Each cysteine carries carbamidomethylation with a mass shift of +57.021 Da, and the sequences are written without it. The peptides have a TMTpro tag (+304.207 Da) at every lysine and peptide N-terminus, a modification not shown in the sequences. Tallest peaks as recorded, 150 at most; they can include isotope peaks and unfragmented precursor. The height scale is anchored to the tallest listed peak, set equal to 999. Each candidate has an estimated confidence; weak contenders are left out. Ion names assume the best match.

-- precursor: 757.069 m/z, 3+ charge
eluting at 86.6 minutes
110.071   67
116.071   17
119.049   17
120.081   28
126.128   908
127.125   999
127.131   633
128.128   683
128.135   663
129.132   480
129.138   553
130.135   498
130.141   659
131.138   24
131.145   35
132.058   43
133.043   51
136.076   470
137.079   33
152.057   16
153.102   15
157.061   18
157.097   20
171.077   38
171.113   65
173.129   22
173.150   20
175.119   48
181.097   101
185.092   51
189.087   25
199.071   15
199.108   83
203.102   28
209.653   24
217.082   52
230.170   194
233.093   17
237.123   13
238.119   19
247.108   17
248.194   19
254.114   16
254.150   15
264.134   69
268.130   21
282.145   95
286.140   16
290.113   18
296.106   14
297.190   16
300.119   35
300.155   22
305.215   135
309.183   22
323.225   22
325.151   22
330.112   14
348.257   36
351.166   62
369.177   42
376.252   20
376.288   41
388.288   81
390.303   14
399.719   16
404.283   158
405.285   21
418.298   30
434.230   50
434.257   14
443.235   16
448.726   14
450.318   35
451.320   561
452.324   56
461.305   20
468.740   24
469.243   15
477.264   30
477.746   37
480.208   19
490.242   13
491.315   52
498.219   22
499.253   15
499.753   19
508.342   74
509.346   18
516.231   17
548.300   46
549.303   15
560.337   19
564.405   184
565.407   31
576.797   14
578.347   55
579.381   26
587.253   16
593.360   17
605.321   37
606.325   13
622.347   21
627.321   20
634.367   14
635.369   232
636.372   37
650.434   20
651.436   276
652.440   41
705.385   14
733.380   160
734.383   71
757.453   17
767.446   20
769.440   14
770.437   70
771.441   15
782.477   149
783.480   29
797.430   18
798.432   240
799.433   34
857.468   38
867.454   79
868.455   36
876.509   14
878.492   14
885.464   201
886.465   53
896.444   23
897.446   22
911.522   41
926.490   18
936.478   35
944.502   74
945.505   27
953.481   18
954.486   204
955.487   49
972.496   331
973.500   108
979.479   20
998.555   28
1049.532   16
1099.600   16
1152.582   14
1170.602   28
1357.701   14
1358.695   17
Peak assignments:
- y1, 451.320
- y2, 564.405
- y3, 651.436
- y4, 782.477
- y5, 911.522
- y6, 998.555
- y7, 1099.600
- b1, 404.283
- b2, 491.315
- b3, 578.347
- b4, 635.369
- b5, 798.432
- b6, 885.464
- b7, 972.496
- b9, 1170.602
- b3-H2O, 560.337
- b6-H2O, 867.454
- b7-H2O, 954.486
- b9-H2O, 1152.582
- a1, 376.288
- a5, 770.437
- a6, 857.468
- a7, 944.502
- int SP-CO, 157.097
- int TS-H2O, 171.077
- int PT-CO, 171.113
- int PT-H2O, 181.097
- int SP, 185.092
- int TS, 189.087
- int SE-H2O, 199.071
- int PT, 199.108
- int TT, 203.102
- int SE, 217.082
- int SPT-H2O, 268.130
- int PTT-H2O, 282.145
- int SPT, 286.140
- int PTT, 300.155
- int PTTSE, 516.231
- imm. Y, 136.076
- cleaved tag, 305.215
- tag reporter, 126.128
- tag reporter, 127.125
- tag reporter, 127.131
- tag reporter, 128.128
- tag reporter, 128.135
- tag reporter, 129.132
- tag reporter, 129.138
- tag reporter, 130.135
- tag reporter, 130.141
- tag reporter, 131.138
- tag reporter, 131.145
- imm. Y 13C, 137.079
- b1 13C, 405.285
- y1 13C, 452.324
- y2 13C, 565.407
- b4 13C, 636.372
- y3 13C, 652.440
- a5 13C, 771.441
- y4 13C, 783.480
- b5 13C, 799.433
- b6-H2O 13C, 868.455
- b6 13C, 886.465
- a7 13C, 945.505
- b7-H2O 13C, 955.487
- b7 13C, 973.500
Candidate peptides:
- VSSGYSSPTTSEMSIK | near certain, 99%
Modified residues: only the fixed ones
Elemental formula: C85[13C]14H163N19[15N]4O34S
Calculated monoisotopic mass: 2268.1805 Da
Bond coverage: 14 of 15
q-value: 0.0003
Source protein: Tetratricopeptide repeat protein 28 (TTC28, Q96AY4)
Protein's organism: Homo sapiens
Stretches of unproven order: P8-T9

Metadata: This one is from Homo sapiens. For digestion, trypsin was used. MS instrument: Orbitrap Exploris 480 | fragmentation: HCD.